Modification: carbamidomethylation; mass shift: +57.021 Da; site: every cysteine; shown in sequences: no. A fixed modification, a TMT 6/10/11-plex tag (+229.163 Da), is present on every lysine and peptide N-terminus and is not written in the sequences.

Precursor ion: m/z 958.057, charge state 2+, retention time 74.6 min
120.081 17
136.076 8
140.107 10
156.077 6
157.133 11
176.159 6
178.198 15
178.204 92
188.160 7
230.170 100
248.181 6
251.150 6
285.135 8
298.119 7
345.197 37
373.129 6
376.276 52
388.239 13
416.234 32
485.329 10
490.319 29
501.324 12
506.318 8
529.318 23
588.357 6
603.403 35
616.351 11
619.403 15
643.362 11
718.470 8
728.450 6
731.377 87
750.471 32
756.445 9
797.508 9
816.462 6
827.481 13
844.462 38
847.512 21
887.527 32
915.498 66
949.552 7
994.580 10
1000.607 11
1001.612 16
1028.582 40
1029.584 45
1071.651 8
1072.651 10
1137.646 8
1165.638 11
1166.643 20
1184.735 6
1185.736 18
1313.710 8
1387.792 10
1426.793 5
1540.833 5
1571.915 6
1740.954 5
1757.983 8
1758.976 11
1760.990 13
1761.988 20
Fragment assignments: 230.170 tag ion; 731.377 b5+; 915.498 b7+; 376.276 y1+; 1029.584 b8+ M+1; 1028.582 b8+; 844.462 b6+; 345.197 b1+; 603.403 y3+; 887.527 y5+; 750.471 y4+; 416.234 b2+; 490.319 y2+; 529.318 b3+; 120.081 immonium F; 388.239 a2+; 501.324 a3+; 1000.607 y6+; 1165.638 b9+; 616.351 b4+; 1072.651 y7+ M+1; 285.135 internal HF; 1071.651 y7+; 1137.646 a9+; 251.150 internal LH; 588.357 a4+; 1184.735 y8+; 816.462 a6+
Candidates, best first:
#1 DALSDLALHFLNK, probability 99%
Modified residues: only the fixed ones
Formula: C82[13C]8H145N19[15N]2O24
Matched intensity: 64%
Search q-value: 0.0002
Protein's organism: Mus musculus

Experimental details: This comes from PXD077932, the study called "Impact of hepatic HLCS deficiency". Source organism: Mus musculus. Sample details: run type: fraction series; material: liver; genotype: Hlcs floxed; time: 24 h fasted; tmt mix: eGFP-injected control and iCre-injected Hlcs liver knockout; fraction: 12. Proteins were proteolysed with trypsin. Setup: Orbitrap Fusion Lumos, HCD.